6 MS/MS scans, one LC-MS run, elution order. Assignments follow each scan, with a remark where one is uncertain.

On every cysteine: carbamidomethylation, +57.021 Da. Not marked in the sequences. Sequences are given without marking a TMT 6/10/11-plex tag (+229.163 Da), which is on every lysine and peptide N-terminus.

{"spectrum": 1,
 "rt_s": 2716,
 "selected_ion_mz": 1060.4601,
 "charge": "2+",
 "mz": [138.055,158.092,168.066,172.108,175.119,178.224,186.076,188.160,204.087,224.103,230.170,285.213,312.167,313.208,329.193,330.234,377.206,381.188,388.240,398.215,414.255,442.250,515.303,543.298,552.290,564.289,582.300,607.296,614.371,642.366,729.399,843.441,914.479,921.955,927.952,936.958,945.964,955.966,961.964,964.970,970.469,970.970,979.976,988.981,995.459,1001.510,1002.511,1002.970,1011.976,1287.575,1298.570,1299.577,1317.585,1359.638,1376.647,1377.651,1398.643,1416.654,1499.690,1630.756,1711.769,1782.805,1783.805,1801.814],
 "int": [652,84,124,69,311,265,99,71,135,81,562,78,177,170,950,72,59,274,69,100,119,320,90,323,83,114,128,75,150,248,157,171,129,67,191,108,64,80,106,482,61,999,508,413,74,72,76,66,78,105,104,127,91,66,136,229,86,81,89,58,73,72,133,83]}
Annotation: 175.119 y1 +R, 329.193 y3 +PG, 377.206 b1 +M[Oxidation], 607.296 b3 +ET, 158.092 y1-NH3, 312.167 y3-NH3, 398.215 y4-H3PO4, 582.300 y6-H3PO4, 442.250 b2-CH4SO, 543.298 b3-CH4SO, 642.366 b4-CH4SO, 729.399 b5-CH4SO, 843.441 b6-CH4SO, 914.479 b7-CH4SO, 1001.510 b8-CH4SO, 1376.647 b12-CH4SO, 230.170 whole tag, 1002.511 b8-CH4SO iso1, 1377.651 b12-CH4SO iso1
Rank 1: M[Oxidation]ETVSNASSSSNPSS[Phospho]PGR, probability 85%
Molecular formula: C77[13C]4H136N24[15N]O37PS | Theoretical neutral mass: 2118.9092 Da | Order taken from the database: E2-T3, V4-S15, P16-G17

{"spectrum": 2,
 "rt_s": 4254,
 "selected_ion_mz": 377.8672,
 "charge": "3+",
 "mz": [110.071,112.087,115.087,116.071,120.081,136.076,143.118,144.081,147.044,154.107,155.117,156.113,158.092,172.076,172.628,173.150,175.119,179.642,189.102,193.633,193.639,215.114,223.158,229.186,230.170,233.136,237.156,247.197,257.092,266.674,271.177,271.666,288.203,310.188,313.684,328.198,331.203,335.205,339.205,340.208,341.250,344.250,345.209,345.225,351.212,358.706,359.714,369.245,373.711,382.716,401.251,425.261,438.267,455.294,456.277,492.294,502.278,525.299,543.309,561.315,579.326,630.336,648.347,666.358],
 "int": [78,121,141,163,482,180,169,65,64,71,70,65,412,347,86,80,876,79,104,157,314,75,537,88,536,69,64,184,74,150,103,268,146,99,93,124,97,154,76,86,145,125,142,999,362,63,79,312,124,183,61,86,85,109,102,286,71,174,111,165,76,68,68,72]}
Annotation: 175.119 y1 +R, 288.203 y2 +L, 345.225 y3 +G, 492.294 y4 +F, 193.639 b1²⁺ +R, 237.156 b2²⁺ +S, 158.092 y1-NH3, 271.177 y2-NH3, 328.198 y3-NH3, 561.315 y5-H3PO4, 648.347 y6-H3PO4, 455.294 b2-H2O, 456.277 b2-NH3, 271.666 b3-H3PO4²⁺, 373.711 b5-H3PO4²⁺, 345.209 p-H3PO4³⁺, 112.087 immonium R-NH3, 120.081 immonium F, 230.170 whole tag
Rank 1: RSS[Phospho]FGLR, probability 75%; alternatively RS[Phospho]SFGLR, probability 25%
The peaks do not settle the modification site.

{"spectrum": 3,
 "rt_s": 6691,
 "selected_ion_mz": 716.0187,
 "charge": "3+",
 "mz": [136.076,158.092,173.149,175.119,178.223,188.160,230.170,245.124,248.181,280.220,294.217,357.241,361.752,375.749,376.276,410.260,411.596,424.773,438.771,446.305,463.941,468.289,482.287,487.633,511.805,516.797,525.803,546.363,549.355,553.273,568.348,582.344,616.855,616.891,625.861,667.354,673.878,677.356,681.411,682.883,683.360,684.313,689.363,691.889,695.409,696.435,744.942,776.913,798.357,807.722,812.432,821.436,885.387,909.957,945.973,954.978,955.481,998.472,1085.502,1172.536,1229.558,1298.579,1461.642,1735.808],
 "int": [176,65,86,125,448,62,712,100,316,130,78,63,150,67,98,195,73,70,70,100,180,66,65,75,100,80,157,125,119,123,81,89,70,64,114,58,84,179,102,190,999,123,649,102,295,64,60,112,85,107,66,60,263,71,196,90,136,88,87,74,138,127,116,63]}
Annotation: 175.119 y1 +R, 553.273 y5, 684.313 y6 +M, 798.357 y7 +N, 885.387 y8 +S, 998.472 y9 +L, 1085.502 y10 +S, 1172.536 y11 +S, 1229.558 y12 +G, 294.217 b1²⁺ +K, 375.749 b2²⁺ +Y, 158.092 y1-NH3, 245.124 y2-NH3, 1298.579 y13-H3PO4, 1461.642 y14-H3PO4, 410.260 b3-H3PO4²⁺, 438.771 b4-H3PO4²⁺, 482.287 b5-H3PO4²⁺, 525.803 b6-H3PO4²⁺, 582.344 b7-H3PO4²⁺, 625.861 b8-H3PO4²⁺, 682.883 b9-H3PO4²⁺, 776.913 b11-H3PO4²⁺, 812.432 b12-H3PO4²⁺, 683.360 p-H3PO4³⁺, 136.076 immonium Y, 230.170 whole tag
Rank 1: KYS[Phospho]GSSLSNMGAYSR, probability 99%
Molecular formula: C83[13C]8H147N22[15N]2O31PS | Theoretical neutral mass: 2145.0332 Da | Order taken from the database: G11-S14

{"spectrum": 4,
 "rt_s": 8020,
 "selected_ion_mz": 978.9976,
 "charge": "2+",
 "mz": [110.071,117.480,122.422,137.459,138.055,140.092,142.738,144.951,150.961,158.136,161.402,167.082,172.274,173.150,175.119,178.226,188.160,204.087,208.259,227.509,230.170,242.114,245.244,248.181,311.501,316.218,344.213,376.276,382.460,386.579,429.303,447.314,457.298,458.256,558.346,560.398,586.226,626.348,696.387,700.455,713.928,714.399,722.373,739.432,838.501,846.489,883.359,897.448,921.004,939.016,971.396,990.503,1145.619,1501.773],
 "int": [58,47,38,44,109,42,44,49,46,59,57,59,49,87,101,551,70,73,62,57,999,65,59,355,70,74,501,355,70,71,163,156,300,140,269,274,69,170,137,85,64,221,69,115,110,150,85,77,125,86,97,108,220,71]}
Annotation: 376.276 y1 +K, 447.314 y2 +A, 560.398 y3 +L, 846.489 y6 +NGD, 1145.619 y9 +PAM, 344.213 b1 +N, 457.298 b2 +L, 558.346 b3 +T, 714.399 b5-H3PO4, 316.218 a1, 429.303 a2, 586.226 int(PAMNGD), 230.170 whole tag
Rank 1: NLTSS[Phospho]PAMNGDLAK, probability 75%; alternatively NLTS[Phospho]SPAMNGDLAK, probability 25%
The peaks do not settle the modification site.

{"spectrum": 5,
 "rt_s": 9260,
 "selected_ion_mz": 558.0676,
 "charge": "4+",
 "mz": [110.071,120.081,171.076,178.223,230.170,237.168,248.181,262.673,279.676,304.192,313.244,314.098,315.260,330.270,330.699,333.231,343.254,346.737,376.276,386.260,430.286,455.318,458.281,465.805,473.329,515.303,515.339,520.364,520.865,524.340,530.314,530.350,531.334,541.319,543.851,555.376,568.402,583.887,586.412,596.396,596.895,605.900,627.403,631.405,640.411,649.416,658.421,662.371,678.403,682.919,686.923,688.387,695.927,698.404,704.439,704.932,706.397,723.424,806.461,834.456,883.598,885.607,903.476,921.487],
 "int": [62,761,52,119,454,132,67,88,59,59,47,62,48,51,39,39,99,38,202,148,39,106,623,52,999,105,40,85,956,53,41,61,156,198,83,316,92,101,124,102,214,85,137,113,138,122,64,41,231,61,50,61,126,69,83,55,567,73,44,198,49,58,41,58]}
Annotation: 376.276 y1 +K, 473.329 y2 +P, 237.168 y2²⁺, 586.412 y3 +L, 520.865 y5²⁺ +PK, 698.404 y8²⁺ +STS[Phospho], 343.254 b1 +L, 458.281 b2 +D, 706.397 b4 +TF, 834.456 b5 +Q, 921.487 b6 +S, 455.318 y2-H2O, 568.402 y3-H2O, 555.376 y6-H3PO4²⁺, 605.900 y7-H3PO4²⁺, 649.416 y8-H3PO4²⁺, 541.319 b3-H2O, 688.387 b4-H2O, 903.476 b6-H2O, 315.260 a1, 430.286 a2, 531.334 a3, 678.403 a4, 806.461 a5, 120.081 immonium F, 230.170 whole tag
Rank 1: LDTFQSTS[Phospho]PKLPK, probability 98%
Molecular formula: C90[13C]12H169N19[15N]3O30P | Theoretical neutral mass: 2228.2426 Da | Order taken from the database: T3-F4, T7-S8, P9-K10

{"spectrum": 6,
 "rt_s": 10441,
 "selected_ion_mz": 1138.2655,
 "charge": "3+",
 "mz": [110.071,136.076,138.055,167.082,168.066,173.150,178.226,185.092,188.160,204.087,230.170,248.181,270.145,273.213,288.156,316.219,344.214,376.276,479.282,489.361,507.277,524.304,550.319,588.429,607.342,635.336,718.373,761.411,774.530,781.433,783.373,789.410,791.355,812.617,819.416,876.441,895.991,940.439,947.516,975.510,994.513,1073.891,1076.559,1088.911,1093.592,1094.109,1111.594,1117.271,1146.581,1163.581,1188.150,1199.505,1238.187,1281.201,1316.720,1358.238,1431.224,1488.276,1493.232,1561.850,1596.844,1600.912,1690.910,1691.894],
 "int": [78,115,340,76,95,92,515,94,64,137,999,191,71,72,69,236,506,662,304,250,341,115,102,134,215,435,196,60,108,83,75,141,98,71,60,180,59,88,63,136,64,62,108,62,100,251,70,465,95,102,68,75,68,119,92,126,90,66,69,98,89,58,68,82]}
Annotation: 376.276 y1 +K, 489.361 y2 +I, 588.429 y3 +V, 774.530 y5 +SV, 1561.850 y12, 781.433 y12²⁺, 1690.910 y13 +E, 344.214 b1 +N, 507.277 b2 +Y, 635.336 b3 +Q, 940.439 b6 +M[Oxidation]AS, 718.373 b4-CH4SO, 789.410 b5-CH4SO, 876.441 b6-CH4SO, 975.510 b7-CH4SO, 1076.559 b8-CH4SO, 316.219 a1, 479.282 a2, 607.342 a3, 270.145 int(SVT-H2O), 288.156 int(SVT), 136.076 immonium Y, 230.170 whole tag
Rank 1: NYQM[Oxidation]ASVTSPSLVVECGGERVESVVIK, probability 90%
Molecular formula: C141[13C]8H248N36[15N]2O48S2 | Theoretical neutral mass: 3411.7784 Da | Order taken from the database: M4-S6, V7-V14, C16-E22, S23-V24

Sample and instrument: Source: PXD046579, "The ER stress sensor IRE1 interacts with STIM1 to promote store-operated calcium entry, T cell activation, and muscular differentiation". Organism(s): Mus musculus. Recorded for this sample: strain: mouse embryonic fibroblasts; material: cells; medium: 25 mM glucose medium; extract: Fe-NTA phosphopeptide enrichment; mixed genotypes: IRE1 knockout and IRE1 knockout with IRE1-HA re-expression. The proteins had been digested by trypsin. Instrument: Orbitrap Fusion Lumos; fragmentation: HCD.